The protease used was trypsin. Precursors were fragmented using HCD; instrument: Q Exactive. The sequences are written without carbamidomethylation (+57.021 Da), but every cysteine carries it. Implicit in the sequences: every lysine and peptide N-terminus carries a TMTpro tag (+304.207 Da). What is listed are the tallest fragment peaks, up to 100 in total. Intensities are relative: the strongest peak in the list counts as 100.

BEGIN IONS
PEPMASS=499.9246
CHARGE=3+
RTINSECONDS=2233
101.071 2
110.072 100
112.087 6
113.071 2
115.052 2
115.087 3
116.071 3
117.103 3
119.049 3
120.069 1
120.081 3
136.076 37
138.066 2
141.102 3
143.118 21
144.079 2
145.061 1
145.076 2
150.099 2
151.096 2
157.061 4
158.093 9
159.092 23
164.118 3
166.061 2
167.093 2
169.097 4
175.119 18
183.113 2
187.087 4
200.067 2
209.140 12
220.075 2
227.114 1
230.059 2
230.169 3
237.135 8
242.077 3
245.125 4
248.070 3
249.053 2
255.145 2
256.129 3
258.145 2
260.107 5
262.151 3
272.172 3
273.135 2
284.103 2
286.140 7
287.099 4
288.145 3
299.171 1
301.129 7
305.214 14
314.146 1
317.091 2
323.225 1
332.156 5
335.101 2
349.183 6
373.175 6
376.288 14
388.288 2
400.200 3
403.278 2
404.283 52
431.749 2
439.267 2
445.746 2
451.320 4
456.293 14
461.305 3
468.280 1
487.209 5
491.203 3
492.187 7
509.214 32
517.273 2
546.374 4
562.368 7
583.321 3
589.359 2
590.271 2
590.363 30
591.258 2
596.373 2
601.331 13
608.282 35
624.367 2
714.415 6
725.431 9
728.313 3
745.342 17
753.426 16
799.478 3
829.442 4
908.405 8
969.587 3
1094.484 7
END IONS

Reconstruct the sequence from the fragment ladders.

Taking the precursor at m/z 499.9246 with its charge of 3+, we get a neutral mass of 1496.752 Da.

Series: y; read from: C-terminus; start: water plus a proton (19.018):
y1 175.119: +156.101 = R
y2 262.151: +87.032 = S
y3 349.183: +87.032 = S
y4 509.214: +160.031 = C(+57.02)
y5 608.282: +99.068 = V
y6 745.342: +137.060 = H
y7 908.405: +163.063 = Y
y8 1094.484: +186.079 = W
Taking the last y ion from MH+ leaves 403.28 = V with the terminal +304.21

In the b series, reading runs from the N-terminus and begins at a proton (1.007):
b1 404.283: +403.276 = V with the terminal +304.21
b2 590.363: +186.080 = W
b3 753.426: +163.063 = Y

For the matched peptide, VWYHVCSSR, the calculated mass is 1496.752 Da.

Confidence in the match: 0.99
Ions assigned: {"Imm-H": 110.072, "b1": 404.283, "Imm-Y": 136.076, "y5": 608.282, "y4": 509.214, "b2": 590.363, "Imm-W": 159.092, "y1": 175.119, "y6": 745.342, "b3": 753.426, "a1": 376.288, "intact tag": 305.214, "int(HV-CO)": 209.140, "y1-NH3": 158.093, "a3": 725.431, "int(HV)": 237.135, "y7": 908.405, "y8": 1094.484, "a2": 562.368, "y4-NH3": 492.187, "int(YH)": 301.129, "y3": 349.183, "y6++": 373.175, "Imm-R-NH3": 112.087, "int(VC)": 260.107, "int(WYH)": 487.209, "y3-NH3": 332.156, "y2-NH3": 245.125, "int(CS)": 248.070, "int(YHV)": 400.200, "y6-NH3": 728.313, "y2": 262.151, "y4-H2O": 491.203, "int(CS-CO)": 220.075, "int(YH-CO)": 273.135, "b4++": 445.746, "y5-NH3": 591.258, "int(CSS-H2O)": 317.091, "y5-H2O": 590.271, "int(CSS)": 335.101, "int(CS-H2O)": 230.059}